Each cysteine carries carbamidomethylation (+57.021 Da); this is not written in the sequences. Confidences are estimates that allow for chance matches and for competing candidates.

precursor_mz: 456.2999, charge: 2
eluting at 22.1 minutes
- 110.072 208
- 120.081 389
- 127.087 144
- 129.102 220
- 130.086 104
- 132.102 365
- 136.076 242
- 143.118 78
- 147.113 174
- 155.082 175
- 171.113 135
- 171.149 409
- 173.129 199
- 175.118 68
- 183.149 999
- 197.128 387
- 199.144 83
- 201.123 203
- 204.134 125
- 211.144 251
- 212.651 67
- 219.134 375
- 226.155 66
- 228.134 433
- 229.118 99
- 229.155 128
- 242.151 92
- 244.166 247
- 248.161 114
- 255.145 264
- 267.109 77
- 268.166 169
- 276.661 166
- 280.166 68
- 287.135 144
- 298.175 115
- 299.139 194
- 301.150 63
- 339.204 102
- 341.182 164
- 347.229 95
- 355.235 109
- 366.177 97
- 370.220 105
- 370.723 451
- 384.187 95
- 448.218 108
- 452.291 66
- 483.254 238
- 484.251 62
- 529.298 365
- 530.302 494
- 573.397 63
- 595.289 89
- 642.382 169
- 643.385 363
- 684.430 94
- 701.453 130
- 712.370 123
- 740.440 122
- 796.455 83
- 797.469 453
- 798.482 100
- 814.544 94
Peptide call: PIQLLVTK, probability 0.90
Modified residues: none | Formula: C43H78N10O11 | Precursor error: +0.1 ppm | Share of listed intensity explained: 20% | Backbone bonds with an ion: 7 of 7 | Protein: ATP-dependent molecular chaperone HSC82 (HSC82, P15108) | Organism: Saccharomyces cerevisiae | Cleavage: one end was not made by the enzyme | Residues whose order the peaks leave open: none
Ions assigned:
129.102	y1-H2O
130.086	y1-NH3
147.113	y1
183.149	a2
211.144	b2
248.161	y2
339.204	b3
347.229	y3
452.291	b4
573.397	y5
684.430	y6-NH3
701.453	y6
814.544	y7

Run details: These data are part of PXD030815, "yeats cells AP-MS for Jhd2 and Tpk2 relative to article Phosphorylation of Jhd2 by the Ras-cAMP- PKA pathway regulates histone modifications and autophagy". Organism: Saccharomyces cerevisiae. Recorded for this sample: material: affinity-purified protein complexes from cell lysate; medium: YPD rich medium; time: grown to OD600 1.0; extract: anti-FLAG or IgG bead affinity purification, on-bead trypsin digest. Proteins were cut into peptides with trypsin. Acquisition details: instrument Q Exactive HF, fragmentation HCD.